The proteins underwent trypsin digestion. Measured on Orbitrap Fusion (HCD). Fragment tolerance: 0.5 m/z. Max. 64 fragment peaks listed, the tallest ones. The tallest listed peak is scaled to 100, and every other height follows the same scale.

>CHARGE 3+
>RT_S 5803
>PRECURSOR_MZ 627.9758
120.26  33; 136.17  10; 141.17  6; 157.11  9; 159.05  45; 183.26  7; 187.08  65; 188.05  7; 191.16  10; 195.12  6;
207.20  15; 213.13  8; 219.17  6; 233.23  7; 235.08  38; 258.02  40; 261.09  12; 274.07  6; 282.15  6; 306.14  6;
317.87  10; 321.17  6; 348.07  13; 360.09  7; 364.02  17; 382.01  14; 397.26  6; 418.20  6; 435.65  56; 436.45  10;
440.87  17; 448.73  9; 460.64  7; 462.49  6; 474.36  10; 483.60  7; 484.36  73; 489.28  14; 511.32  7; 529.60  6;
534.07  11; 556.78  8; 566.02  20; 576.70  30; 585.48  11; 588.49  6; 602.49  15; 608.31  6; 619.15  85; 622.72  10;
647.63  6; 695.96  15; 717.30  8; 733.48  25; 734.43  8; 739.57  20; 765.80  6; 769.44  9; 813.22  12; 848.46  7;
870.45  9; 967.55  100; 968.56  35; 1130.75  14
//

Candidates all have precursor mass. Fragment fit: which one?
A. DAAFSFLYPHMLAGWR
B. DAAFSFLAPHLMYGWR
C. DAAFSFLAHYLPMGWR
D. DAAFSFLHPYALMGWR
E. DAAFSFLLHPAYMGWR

Final answer: A, DAAFSFLYPHMLAGWR.

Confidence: 0.99
Labelled peaks:
immonium F: 120.26
immonium Y: 136.17
y1-H2O: 157.11
immonium W: 159.05
b2: 187.08
b3: 258.02
y3: 418.20
y7^2: 435.65
y8^2: 484.36
y4: 489.28
y9^2 or y14^3: 566.02
y5: 602.49
y11^2: 695.96
y6: 733.48
y12^2: 739.57
y13^2: 813.22
y14^2: 848.46
y7: 870.45
y8: 967.55
y8 iso1: 968.56
y9: 1130.75